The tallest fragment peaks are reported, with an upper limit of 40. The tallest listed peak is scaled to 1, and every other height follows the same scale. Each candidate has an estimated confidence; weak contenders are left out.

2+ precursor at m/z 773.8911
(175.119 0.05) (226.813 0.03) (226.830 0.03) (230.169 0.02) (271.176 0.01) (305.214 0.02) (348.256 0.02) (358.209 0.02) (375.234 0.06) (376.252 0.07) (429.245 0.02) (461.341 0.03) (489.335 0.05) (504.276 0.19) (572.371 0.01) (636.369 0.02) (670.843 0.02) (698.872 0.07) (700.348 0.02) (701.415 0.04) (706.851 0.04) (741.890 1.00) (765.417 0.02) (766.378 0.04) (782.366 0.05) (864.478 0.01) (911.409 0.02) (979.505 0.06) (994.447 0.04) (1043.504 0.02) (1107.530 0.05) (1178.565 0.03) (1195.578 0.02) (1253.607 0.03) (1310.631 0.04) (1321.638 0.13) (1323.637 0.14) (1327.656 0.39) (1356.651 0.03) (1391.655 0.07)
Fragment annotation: 175.119 y1+ +R, 375.234 y3+ +SL, 504.276 y4+ +E, 782.366 y6+ +YD, 911.409 y7+ +E, 376.252 b1+ +[+304.2071]-A, 489.335 b2+ +L, 636.369 b3+ +M[+15.9949], 765.417 b4+ +E, 1043.504 b6+ +YD, 271.176 y2-NH3+, 358.209 y3-NH3+, 994.447 y8-CH4SO+, 1107.530 y9-CH4SO+, 572.371 b3-CH4SO+, 701.415 b4-CH4SO+, 864.478 b5-CH4SO+, 979.505 b6-CH4SO+, 1195.578 b8-CH4SO+, 348.256 a1+, 461.341 a2+, 741.890 precursor-CH4SO++, 305.214 whole tag
What it could be:
1) [+304.2071]-ALM[+15.9949]EYDESLR (confidence 99%)
Modifications: a TMTpro tag on the N-terminus and oxidation on M3; Molecular formula: C60[13C]7H108N14[15N]2O23S; Calculated monoisotopic mass: 1545.7669 Da; Intensity explained: 62%; Bond coverage: 7 of 9; Order not shown by the fragments: Y5-D6, S8-L9

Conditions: The peptides result from digestion with trypsin. Acquired on Orbitrap Fusion Lumos.